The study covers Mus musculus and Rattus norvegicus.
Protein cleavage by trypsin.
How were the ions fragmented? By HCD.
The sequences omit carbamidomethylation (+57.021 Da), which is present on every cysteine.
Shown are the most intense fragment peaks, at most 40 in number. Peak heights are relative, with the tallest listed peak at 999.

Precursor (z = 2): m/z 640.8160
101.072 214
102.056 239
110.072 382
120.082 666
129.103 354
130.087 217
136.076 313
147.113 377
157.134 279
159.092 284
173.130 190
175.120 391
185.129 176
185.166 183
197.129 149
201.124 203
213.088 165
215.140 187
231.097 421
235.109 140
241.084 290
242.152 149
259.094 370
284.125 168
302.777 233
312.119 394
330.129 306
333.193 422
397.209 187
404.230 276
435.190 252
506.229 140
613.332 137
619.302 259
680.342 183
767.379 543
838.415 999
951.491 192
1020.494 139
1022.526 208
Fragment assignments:
102.056	a1
120.082	F immonium
129.103	y1-H2O
130.087	y1-NH3
147.113	y1
157.134	int(AL-CO)
159.092	W immonium
185.129	int(AL)
231.097	a2
235.109	int(SF)
241.084	b2-H2O
259.094	b2
312.119	b3-H2O
330.129	b3
333.193	y2
404.230	y3
435.190	int(ASFE)
680.342	y5
767.379	y6
838.415	y7
951.491	y8
1022.526	y9
Match: EEALASFEAWK
Est. probability: 99%
Also possible: n/a
Explained intensity: 67%
Bonds covered: 8 of 10
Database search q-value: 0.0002
Neutral mass: 1279.617 Da